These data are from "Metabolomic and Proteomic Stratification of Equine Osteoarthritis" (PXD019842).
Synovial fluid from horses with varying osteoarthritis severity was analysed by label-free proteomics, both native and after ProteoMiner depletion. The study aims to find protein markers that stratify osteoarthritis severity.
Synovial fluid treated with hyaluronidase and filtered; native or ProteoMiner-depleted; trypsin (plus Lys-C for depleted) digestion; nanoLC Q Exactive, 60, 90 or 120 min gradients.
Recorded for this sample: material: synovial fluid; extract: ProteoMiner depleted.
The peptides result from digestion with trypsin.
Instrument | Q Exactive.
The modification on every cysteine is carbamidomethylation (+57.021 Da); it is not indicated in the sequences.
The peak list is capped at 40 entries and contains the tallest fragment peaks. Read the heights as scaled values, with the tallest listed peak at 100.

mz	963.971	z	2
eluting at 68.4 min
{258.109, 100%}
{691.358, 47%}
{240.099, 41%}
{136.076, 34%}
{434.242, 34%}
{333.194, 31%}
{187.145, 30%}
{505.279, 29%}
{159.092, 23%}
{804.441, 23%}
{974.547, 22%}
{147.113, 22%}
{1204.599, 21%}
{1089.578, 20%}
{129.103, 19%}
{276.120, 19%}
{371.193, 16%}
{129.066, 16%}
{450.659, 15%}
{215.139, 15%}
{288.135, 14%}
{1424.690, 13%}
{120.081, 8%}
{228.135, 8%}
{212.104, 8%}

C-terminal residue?
Lysine, i.e. K.

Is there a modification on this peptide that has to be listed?
Reportable modification: yes; deamidation on N9.

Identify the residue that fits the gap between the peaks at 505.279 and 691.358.
The spacing comes out at 186.079. That corresponds to tryptophan (W), residue mass 186.079.

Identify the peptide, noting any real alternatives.
SSTLNGYDN(deam)GIIWATWK
Assignment confidence: near certain, 99%

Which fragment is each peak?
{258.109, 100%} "b3-H2O+"
{691.358, 47%} "y5+"
{240.099, 41%} "?"
{136.076, 34%} "immonium Y"
{434.242, 34%} "y3+"
{333.194, 31%} "y2+"
{187.145, 30%} "internal TL-CO"
{505.279, 29%} "y4+"
{159.092, 23%} "immonium W"
{804.441, 23%} "y6+"
{974.547, 22%} "y8+"
{147.113, 22%} "y1+"
{1204.599, 21%} "y10+"
{1089.578, 20%} "y9+"
{129.103, 19%} "y1-H2O+"
{276.120, 19%} "b3+"
{371.193, 16%} "b4-H2O+"
{129.066, 16%} "?"
{450.659, 15%} "?"
{215.139, 15%} "internal TL"
{288.135, 14%} "internal TW"
{1424.690, 13%} "y12+"
{120.081, 8%} "?"
{228.135, 8%} "internal LN"
{212.104, 8%} "?"